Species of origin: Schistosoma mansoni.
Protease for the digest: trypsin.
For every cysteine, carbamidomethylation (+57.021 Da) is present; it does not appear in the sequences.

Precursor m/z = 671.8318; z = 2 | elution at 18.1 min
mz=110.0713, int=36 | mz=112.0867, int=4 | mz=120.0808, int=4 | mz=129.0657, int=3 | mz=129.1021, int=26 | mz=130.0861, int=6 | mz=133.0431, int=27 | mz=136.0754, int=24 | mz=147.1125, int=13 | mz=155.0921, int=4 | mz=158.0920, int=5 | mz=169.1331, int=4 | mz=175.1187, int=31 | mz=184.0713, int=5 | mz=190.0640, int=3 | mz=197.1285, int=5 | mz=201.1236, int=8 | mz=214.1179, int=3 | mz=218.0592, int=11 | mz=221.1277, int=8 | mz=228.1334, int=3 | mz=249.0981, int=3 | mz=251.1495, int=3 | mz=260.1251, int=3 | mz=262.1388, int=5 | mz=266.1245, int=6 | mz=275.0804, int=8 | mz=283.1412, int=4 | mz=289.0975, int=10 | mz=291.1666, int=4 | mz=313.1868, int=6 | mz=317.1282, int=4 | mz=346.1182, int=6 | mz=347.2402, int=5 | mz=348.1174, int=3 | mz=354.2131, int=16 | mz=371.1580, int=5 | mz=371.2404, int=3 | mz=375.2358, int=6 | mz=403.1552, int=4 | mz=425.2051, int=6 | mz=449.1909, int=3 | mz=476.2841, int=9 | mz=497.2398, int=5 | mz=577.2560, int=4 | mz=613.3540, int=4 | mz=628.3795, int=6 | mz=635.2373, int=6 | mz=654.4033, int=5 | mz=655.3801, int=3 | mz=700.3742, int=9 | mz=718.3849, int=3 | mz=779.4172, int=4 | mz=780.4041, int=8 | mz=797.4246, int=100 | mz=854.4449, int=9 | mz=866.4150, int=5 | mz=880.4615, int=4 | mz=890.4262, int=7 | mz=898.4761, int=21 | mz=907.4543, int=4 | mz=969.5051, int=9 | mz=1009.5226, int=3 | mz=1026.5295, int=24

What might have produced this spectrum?
VGCGATPSHTSIR, almost certain

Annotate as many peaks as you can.
110.0713 immonium H; 112.0867 immonium R-17; 129.0657 int. GA; 129.1021 a2; 133.0431 immonium C(cam); 158.0920 y1-17; 175.1187 y1; 190.0640 int. GC-28; 201.1236 int. SI; 218.0592 int. GC; 275.0804 int. GCG; 289.0975 int. CGA; 317.1282 b3; 346.1182 int. GCGA; 375.2358 y3; 476.2841 y4; 700.3742 y6; 779.4172 y7-18; 780.4041 y7-17; 797.4246 y7; 880.4615 y8-18; 898.4761 y8; 969.5051 y9; 1026.5295 y10

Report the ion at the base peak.
The peak at m/z 797.4246 comes from y7, that is, the last 7 residues (PSHTSIR), charge 1+.

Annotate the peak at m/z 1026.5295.
The peak at m/z 1026.5295 comes from y10, that is, the last 10 residues (GATPSHTSIR), charge 1+.

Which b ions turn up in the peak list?
b3.